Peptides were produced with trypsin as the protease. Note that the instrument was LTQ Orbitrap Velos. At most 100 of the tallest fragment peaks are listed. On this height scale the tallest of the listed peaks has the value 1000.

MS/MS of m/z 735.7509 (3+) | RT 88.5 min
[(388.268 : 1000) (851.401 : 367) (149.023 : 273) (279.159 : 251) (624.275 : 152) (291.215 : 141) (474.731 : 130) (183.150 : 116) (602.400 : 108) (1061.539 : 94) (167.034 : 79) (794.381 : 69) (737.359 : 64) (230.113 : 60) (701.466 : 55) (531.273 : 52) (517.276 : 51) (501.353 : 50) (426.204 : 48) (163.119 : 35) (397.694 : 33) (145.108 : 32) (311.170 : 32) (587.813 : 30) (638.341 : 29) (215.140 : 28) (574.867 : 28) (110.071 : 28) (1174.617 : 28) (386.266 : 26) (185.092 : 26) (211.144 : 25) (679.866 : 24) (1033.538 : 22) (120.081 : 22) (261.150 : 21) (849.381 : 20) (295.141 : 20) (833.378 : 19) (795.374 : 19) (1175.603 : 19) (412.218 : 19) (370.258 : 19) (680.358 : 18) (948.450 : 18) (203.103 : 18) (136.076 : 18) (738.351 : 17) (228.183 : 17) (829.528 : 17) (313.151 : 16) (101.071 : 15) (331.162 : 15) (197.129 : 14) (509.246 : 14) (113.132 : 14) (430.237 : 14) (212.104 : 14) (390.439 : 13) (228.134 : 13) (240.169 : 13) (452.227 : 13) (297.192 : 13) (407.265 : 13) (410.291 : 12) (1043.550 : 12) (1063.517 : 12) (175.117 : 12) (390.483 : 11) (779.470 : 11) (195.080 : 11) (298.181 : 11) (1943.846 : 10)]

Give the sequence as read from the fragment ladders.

At charge 3+, a precursor m/z of 735.7509 gives a neutral mass of 2204.231 Da.

With water plus a proton (19.018) as the starting point, the y ladder from the C-terminus reads:
y1 291.215: +272.197 = K(+144.10)
y2 388.268: +97.053 = P
y3 501.353: +113.085 = L/I
y4 602.400: +101.047 = T
y5 701.466: +99.066 = V
y6 829.528: +128.062 = Q
Going from the last y ion to the whole peptide (MH+): 1375.71 = a gap, left open

b ladder, starting at 1.007 for a proton, read from the N-terminus:
b(n) 452.227: +451.220 = maybe C(+57.02) + F, after taking off the terminal +144.10; order not shown
b(n) 509.246: +57.019 = G
b(n) 624.275: +115.029 = D
b(n) 737.359: +113.084 = L/I
b(n) 794.381: +57.022 = G
b(n) 851.401: +57.020 = G
b(n) 948.450: +97.049 = P
b(n) 1061.539: +113.089 = L/I
b(n) 1174.617: +113.078 = L/I

Joining the ladders at b 1174.617 and y 829.528: 202.10 = possibly T + T

Sequence with mass gaps: (451.220 Da)GDLGGPLL(202.10 Da)QVTLPK(itraq4). Each L may be isoleucine.

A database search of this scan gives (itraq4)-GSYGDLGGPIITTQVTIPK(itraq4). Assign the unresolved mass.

451.220 = (itraq4)-GSY (calculated 451.219)
202.10 = TT (calculated 202.095)
The peptide's calculated mass is 2204.230 Da.

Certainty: high
Marked peaks: 388.268 y2; 851.401 b8; 624.275 b5; 291.215 y1; 183.150 int(PI-CO); 602.400 y4; 1061.539 b10; 794.381 b7; 737.359 b6; 230.113 int(TQ); 701.466 y5; 501.353 y3; 145.108 tag ion; 215.140 int(IT); 1174.617 b11; 185.092 int(TT-H2O); 211.144 int(PI); 1033.538 a10; 370.258 y2-H2O; 948.450 b9; 203.103 int(TT); 136.076 imm. Y; 829.528 y6; 313.151 int(TTQ-H2O); 101.071 imm. Q; 331.162 int(TTQ); 197.129 int(IT-H2O); 509.246 b4; 212.104 int(GGP); 228.134 int(QV); 452.227 b3